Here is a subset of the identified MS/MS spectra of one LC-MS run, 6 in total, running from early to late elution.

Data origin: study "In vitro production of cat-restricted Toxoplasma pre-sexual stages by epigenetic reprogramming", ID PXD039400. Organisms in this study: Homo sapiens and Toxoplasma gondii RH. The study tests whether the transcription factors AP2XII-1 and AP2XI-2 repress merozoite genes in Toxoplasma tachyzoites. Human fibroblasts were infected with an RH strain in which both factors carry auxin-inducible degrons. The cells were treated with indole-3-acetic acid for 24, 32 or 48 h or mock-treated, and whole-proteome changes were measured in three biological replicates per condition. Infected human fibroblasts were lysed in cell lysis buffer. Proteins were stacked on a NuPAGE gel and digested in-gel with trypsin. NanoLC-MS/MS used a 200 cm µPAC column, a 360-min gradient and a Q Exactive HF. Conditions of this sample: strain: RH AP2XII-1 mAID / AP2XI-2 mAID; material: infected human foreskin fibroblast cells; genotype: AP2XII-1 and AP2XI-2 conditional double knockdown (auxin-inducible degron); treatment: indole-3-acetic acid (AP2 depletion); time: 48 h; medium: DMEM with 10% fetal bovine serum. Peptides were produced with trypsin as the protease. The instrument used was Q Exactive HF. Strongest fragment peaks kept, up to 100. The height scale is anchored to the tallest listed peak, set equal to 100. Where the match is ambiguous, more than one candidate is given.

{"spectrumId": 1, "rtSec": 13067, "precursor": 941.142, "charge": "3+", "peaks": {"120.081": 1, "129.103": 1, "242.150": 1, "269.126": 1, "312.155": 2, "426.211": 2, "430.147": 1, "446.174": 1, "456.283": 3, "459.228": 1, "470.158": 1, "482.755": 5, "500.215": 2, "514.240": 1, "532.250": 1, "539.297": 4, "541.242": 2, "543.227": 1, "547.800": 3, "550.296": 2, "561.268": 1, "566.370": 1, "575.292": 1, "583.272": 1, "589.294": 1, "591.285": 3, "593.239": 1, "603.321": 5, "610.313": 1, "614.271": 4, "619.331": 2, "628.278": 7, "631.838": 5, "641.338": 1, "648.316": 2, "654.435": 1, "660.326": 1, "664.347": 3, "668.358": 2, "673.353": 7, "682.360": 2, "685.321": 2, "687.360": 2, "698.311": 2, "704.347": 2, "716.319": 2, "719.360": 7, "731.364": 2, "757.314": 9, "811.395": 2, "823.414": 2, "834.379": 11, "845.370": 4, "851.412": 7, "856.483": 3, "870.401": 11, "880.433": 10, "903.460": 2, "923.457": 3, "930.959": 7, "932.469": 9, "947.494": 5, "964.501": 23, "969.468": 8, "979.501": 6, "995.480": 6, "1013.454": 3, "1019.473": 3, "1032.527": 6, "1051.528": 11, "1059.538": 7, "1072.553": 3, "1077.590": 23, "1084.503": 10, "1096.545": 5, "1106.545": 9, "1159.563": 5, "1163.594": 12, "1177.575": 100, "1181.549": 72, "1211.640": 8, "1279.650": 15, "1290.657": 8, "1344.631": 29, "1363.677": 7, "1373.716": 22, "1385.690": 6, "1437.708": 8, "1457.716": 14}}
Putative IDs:
#1 IHTHNTFLLQGTLYPDVIESC[Carbamidomethyl]SFK selected as M+1 [near certain, 99%]
Fragment ions: y4 = 541.242, y5 = 628.278, y6 = 757.314, y7 = 870.401, y8 = 969.468, y9 = 1084.503, y10 = 1181.549, y10(2+) = 591.285, y11 = 1344.631, y12 = 1457.716, b6 = 704.347, b7 = 851.412, b7(2+) = 426.211, b8 = 964.501, b8(2+) = 482.755, b9 = 1077.590, b9(2+) = 539.297, b10(2+) = 603.321, b11(2+) = 631.838, b12(2+) = 682.360, y1-H2O = 129.103, b7-NH3 = 834.379, b12-H2O(2+) = 673.353, int LQ = 242.150, int PDV = 312.155, Imm-F = 120.081

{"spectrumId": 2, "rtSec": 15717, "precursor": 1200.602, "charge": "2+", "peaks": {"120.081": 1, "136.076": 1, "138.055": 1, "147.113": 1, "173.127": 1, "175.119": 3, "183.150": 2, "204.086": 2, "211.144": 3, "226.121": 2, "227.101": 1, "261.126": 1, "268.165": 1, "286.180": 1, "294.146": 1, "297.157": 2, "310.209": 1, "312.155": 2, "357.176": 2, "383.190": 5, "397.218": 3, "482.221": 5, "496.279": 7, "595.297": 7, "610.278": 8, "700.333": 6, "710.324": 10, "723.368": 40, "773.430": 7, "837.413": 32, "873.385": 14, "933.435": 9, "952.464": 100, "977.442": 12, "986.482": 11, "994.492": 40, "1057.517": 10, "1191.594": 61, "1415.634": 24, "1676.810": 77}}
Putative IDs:
#1 LPIGDLATQYFADRDIFC[Carbamidomethyl]AGR selected as M+1 [very likely, 90%]
Fragment ions: y1 = 175.119, y5 = 610.278, y6 = 723.368, y8 = 994.492, y16(2+) = 952.464, b2 = 211.144, b5 = 496.279, a2 = 183.150, parent-NH3(2+) = 1191.594, int PIG = 268.165, int GDLA = 357.176, int PIGD = 383.190, Imm-F = 120.081, Imm-Y = 136.076

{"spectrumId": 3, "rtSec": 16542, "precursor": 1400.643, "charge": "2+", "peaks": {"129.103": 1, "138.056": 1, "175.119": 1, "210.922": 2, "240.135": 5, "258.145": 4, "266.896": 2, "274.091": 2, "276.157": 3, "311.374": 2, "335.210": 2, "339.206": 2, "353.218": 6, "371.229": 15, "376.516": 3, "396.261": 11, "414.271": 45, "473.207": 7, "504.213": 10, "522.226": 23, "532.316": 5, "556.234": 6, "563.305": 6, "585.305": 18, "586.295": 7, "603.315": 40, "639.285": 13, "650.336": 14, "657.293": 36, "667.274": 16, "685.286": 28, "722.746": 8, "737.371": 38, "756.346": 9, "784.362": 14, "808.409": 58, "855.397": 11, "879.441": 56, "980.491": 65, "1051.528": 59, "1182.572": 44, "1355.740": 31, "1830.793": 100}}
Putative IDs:
#1 EKLC[Trioxidation]YVALDFENEM[Oxidation]ATAASSSSLEK [very likely, 90%]
Fragment ions: y2 = 276.157, y5 = 563.305, y6 = 650.336, y7 = 737.371, y8 = 808.409, y9 = 879.441, y10 = 980.491, y11 = 1051.528, b2 = 258.145, b3 = 371.229, b4 = 522.226, b5 = 685.286, b6 = 784.362, b7 = 855.397, y1-H2O = 129.103, b2-H2O = 240.135, b3-H2O = 353.218, b4-H2O = 504.213, b5-H2O = 667.274, a5 = 657.293

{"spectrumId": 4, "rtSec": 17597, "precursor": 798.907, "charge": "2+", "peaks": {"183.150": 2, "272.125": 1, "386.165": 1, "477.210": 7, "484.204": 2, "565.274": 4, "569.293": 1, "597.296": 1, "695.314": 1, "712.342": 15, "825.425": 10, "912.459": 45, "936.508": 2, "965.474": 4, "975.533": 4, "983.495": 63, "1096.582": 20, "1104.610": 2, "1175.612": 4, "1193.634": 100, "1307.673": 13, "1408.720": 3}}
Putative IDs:
#1 TSTNPIASIFAW[Dioxidation]TR [very likely, 85%]
Fragment ions: y4 = 565.274, y5 = 712.342, y6 = 825.425, y7 = 912.459, y8 = 983.495, y9 = 1096.582, y10 = 1193.634, y11 = 1307.673, y12 = 1408.720, y3-NH3 = 477.210, y5-NH3 = 695.314, y10-H2O = 1175.612, b3-H2O = 272.125, b4-H2O = 386.165, b5-NH3 = 484.204

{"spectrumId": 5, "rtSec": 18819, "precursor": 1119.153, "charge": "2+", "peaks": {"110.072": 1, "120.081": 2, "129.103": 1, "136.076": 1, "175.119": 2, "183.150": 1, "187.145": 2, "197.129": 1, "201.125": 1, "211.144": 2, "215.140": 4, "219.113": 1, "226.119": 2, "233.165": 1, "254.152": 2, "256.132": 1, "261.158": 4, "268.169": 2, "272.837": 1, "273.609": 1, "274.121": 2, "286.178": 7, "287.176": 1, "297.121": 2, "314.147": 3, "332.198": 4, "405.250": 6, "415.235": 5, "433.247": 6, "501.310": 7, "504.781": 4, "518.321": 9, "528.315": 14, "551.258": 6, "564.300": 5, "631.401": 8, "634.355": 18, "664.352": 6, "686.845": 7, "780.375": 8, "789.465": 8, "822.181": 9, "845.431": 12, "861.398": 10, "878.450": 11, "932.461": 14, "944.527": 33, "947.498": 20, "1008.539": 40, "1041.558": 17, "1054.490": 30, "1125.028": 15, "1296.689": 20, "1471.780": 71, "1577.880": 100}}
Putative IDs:
#1 TLAFLLPAIVHINAQPYLNK selected as M+1 [very likely, 85%]
Fragment ions: y2 = 261.158, y5 = 634.355, y8 = 947.498, y11 = 1296.689, y14 = 1577.880, b2 = 215.140, b3 = 286.178, b4 = 433.247, y1-H2O = 129.103, b2-H2O = 197.129, b3-H2O = 268.169, b4-H2O = 415.235, b5-H2O = 528.315, a2 = 187.145, a4 = 405.250, int NAQ = 314.147, int LAF = 332.198, Imm-H = 110.072, Imm-F = 120.081, Imm-Y = 136.076

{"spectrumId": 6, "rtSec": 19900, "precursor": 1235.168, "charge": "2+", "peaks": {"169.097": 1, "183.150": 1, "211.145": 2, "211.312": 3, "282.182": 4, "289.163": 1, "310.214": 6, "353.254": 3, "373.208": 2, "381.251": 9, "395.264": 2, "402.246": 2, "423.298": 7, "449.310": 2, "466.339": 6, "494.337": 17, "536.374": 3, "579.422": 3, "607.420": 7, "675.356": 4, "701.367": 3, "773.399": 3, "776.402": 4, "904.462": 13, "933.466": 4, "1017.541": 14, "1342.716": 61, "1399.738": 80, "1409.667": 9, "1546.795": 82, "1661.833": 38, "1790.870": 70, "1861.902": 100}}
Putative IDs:
#1 APLVLIAEDFGPEVLQTC[Carbamidomethyl]IINR selected as M+1 [near certain, 99%]
Fragment ions: y2 = 289.163, y3 = 402.246, y5 = 675.356, y6 = 776.402, y7 = 904.462, y8 = 1017.541, y11 = 1342.716, y12 = 1399.738, y13 = 1546.795, y14 = 1661.833, y15 = 1790.870, y16 = 1861.902, b2 = 169.097, b3 = 282.182, b4 = 381.251, b5 = 494.337, b6 = 607.420, a4 = 353.254, a5 = 466.339, a6 = 579.422, int PL-CO = 183.150, int PL = 211.145, int PLV = 310.214, int PLVL = 423.298